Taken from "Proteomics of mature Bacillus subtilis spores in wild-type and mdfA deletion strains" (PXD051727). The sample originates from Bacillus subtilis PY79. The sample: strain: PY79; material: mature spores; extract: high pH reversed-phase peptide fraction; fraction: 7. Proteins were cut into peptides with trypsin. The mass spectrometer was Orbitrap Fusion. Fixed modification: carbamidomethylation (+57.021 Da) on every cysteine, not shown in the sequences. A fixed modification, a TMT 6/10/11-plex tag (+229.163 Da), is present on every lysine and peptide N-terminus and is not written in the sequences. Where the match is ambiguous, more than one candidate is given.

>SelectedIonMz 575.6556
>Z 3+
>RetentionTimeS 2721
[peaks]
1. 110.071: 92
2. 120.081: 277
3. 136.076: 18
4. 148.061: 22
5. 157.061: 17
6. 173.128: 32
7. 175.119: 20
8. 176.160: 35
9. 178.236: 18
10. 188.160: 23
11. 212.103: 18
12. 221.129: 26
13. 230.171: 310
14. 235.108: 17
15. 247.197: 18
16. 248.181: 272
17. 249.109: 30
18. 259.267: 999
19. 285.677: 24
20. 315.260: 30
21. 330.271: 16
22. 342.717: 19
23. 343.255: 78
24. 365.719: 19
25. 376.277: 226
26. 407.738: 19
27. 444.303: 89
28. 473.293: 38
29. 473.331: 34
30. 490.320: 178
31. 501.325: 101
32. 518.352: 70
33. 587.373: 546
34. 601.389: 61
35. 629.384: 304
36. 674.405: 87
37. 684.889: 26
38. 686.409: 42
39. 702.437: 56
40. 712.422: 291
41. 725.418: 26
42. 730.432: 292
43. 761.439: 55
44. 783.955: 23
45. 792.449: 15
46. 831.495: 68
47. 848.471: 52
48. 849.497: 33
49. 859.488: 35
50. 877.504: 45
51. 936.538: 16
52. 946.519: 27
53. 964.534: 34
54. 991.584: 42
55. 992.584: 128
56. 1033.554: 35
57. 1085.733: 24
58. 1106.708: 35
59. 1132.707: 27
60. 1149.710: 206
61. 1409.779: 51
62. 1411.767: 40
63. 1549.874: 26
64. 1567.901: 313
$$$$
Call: LTGQTFSSSPNK
ID confidence: 99%
Other possibilities: none close
Mods: only the fixed ones
Theoretical neutral mass: 1723.9510 Da
Precursor mass error: -3.5 ppm
Bonds covered: 11 of 11
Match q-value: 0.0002
Protein match: Fumarate hydratase class II (fumC, P07343)
Location: 251-262
Taxon: Bacillus subtilis
Residues whose order the peaks leave open: none
Peak identities: 376.277: y1, 490.320: y2, 587.373: y3, 674.405: y4, 761.439: y5, 848.471: y6, 343.255: b1, 444.303: b2, 501.325: b3, 629.384: b4, 730.432: b5, 877.504: b6, 964.534: b7, 473.293: y2-NH3, 285.677: y3-NH3^2, 712.422: b5-H2O, 859.488: b6-H2O, 946.519: b7-H2O, 1033.554: b8-H2O, 315.260: a1, 473.331: a3, 601.389: a4, 702.437: a5, 936.538: a7, 212.103: internal PN, 235.108: internal FS, 120.081: imm. F, 230.171: cleaved tag